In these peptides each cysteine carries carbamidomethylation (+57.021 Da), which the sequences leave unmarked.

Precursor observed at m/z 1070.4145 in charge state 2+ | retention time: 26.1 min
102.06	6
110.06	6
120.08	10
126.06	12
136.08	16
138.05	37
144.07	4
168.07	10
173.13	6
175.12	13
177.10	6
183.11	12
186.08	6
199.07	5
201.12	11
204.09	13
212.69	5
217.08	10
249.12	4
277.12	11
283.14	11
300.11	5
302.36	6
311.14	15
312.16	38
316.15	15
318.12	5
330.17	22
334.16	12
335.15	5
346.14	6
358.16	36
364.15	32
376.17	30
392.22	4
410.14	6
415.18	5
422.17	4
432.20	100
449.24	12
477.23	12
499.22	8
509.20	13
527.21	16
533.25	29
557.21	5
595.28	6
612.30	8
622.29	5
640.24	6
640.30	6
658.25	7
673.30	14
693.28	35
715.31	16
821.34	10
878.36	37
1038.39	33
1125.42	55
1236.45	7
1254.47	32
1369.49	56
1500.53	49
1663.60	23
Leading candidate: ISEFYMDESCGQCTPCR (99%)
Mods: only the fixed ones | Explained intensity: 73% | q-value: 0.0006
Fragment annotation:
mz,ion
175.12,y1
335.15,y2
432.20,y3
533.25,y4
693.28,y5
821.34,y6
878.36,y7
1038.39,y8
1125.42,y9
1254.47,y10
1369.49,y11
1500.53,y12
1663.60,y13
201.12,b2
330.17,b3
477.23,b4
640.30,b5
415.18,y3-17
1236.45,y10-18
183.11,b2-18
312.16,b3-18
622.29,b5-18
173.13,a2
449.24,a4
612.30,a5
199.07,internal-SE-18
217.08,internal-SE
249.12,internal-EF-28
277.12,internal-EF
283.14,internal-FY-28
311.14,internal-FY
346.14,internal-SEF-18
364.15,internal-SEF
410.14,internal-YMD
527.21,internal-SEFY
557.21,internal-FYMD
102.06,imm(E)
120.08,imm(F)
136.08,imm(Y)

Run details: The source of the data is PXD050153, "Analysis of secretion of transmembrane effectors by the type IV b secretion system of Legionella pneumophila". This one is from Legionella pneumophila. The protease here was trypsin. Precursors were fragmented using HCD; instrument: Q Exactive.